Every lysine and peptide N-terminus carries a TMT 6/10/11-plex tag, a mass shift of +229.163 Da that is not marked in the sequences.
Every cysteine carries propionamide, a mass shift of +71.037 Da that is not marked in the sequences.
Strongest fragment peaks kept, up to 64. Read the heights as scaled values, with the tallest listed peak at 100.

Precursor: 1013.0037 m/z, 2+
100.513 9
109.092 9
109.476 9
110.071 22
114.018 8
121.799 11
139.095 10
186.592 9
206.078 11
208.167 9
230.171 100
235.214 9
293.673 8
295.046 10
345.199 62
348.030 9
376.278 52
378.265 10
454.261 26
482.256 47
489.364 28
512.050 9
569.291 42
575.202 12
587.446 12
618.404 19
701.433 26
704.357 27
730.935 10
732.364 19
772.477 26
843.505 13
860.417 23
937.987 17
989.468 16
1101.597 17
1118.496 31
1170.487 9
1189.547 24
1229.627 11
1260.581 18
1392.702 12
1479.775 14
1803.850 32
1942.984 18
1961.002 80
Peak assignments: y1 +K 376.278; y2 +L 489.364; y3 +E 618.404; y6^2 +AAM(+15.99) 454.261; b1 +D 345.199; b2 +H 482.256; b3 +S 569.291; b4 +Y 732.364; b5 +Q 860.417; b6 +E 989.468; b7 +E 1118.496; b8 +A 1189.547; b9 +A 1260.581; y5-64 772.477; a4 704.357; immonium H 110.071; cleaved tag 230.171
Assignment: DHSYQEEAAM(+15.99)ELK (99%)
PTMs: oxidation on M10
Elemental formula: C81[13C]8H139N19[15N]2O30S
Calculated monoisotopic mass: 2023.9927 Da
Mass error: +0.1 ppm
Cleavages seen: 12 of 12
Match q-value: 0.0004
Species: Mus musculus
Order taken from the database: none

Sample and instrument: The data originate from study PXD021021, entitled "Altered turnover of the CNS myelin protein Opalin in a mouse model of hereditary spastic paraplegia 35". Origin (species): Mus musculus. Sample conditions: material: brain myelin; mixed conditions: wild type and FA2H knockout at 6, 13 and 17 months. Digestion of the proteins employed trypsin. Note that the instrument was LTQ Orbitrap Velos. Multiply charged fragments may be listed at their singly charged m/z, since the data were charge-deconvoluted.